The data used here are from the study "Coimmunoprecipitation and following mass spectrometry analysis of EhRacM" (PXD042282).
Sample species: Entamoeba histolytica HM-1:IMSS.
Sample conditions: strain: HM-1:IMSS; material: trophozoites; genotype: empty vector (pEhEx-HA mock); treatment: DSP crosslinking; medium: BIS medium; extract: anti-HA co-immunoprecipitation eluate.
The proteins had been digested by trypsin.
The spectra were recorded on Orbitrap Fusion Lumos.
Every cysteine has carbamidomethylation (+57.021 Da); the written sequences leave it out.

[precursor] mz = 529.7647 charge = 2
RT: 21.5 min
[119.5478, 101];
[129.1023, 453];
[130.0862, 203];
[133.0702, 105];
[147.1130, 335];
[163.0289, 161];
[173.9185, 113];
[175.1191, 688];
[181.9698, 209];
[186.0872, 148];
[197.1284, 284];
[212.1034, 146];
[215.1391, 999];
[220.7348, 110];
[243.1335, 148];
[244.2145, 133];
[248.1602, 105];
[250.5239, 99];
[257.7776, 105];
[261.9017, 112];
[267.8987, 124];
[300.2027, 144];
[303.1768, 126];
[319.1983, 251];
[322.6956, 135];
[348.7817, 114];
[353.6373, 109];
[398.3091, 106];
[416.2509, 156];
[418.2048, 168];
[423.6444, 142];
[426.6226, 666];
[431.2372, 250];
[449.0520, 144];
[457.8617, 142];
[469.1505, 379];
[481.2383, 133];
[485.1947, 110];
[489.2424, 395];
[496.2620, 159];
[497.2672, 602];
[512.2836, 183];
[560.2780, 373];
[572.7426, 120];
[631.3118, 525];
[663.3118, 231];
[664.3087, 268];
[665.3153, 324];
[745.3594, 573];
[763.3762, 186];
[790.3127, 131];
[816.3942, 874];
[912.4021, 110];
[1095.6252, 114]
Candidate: ELANAEQQR
Confidence in the match: 0.99
Formula: C42H71N15O17
Calculated monoisotopic mass: 1057.5152 Da
Error: -0.4 ppm
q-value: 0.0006
From protein: Uncharacterized protein (EHI_059690, C4M339)
Position in protein: 564-572
Protein's organism: Entamoeba histolytica
Fragment ions: y1 = 175.1191, a2 = 215.1391, b2 = 243.1335, y2 = 303.1768, y3 = 431.2372, b5-H2O = 481.2383, y4 = 560.2780, y5 = 631.3118, y6 = 745.3594, y7 = 816.3942